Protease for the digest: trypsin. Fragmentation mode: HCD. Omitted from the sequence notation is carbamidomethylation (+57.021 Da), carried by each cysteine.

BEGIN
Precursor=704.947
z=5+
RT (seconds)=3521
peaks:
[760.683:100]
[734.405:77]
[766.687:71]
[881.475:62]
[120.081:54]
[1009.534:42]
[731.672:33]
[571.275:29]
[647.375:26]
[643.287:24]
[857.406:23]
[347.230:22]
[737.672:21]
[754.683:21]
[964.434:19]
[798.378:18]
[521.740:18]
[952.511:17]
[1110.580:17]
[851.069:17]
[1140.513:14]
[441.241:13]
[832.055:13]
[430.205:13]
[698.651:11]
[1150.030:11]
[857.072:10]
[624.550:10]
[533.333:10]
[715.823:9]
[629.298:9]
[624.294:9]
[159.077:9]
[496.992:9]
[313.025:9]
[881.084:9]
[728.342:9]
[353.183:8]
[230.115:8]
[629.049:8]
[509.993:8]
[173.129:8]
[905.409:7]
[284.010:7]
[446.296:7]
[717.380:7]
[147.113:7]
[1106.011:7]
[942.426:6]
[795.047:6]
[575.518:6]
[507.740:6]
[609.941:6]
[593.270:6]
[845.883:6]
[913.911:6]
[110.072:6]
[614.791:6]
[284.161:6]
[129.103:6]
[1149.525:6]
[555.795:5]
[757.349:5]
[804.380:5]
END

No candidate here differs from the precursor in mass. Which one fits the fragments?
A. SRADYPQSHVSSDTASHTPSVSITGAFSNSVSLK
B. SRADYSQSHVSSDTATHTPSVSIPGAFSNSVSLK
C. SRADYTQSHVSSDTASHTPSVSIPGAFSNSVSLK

Option: A; peptide: SRADYPQSHVSSDTASHTPSVSITGAFSNSVSLK. In terms of matched b and y ions, the counts are 28 for A, 13 for B and 13 for C.

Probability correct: 99%
Fragment ions: 110.072 (Imm-H) | 120.081 (Imm-F) | 129.103 (y1-H2O) | 147.113 (y1) | 159.077 (int AS) | 230.115 (int TGA) | 284.161 (int PSV) | 347.230 (y3) | 430.205 (b4) | 441.241 (y8++) | 446.296 (y4) | 521.740 (b9++) | 533.333 (y5) | 555.795 (y11++) | 571.275 (b10++) | 593.270 (b5) | 614.791 (b11++) | 643.287 (b18+++) | 647.375 (y6) | 715.823 (b13++) | 717.380 (y7-NH3) | 734.405 (y7) | 737.672 (b21+++) | 766.687 (b22+++) | 804.380 (b23+++) | 857.072 (b25+++) | 857.406 (b25+++ M+1) | 881.475 (y8) | 905.409 (b8) | 913.911 (b17++) | 952.511 (y9) | 964.434 (b18++) | 1009.534 (y10) | 1106.011 (b21++) | 1110.580 (y11) | 1140.513 (b22-H2O++) | 1149.525 (b22++) | 1150.030 (b22++ M+1)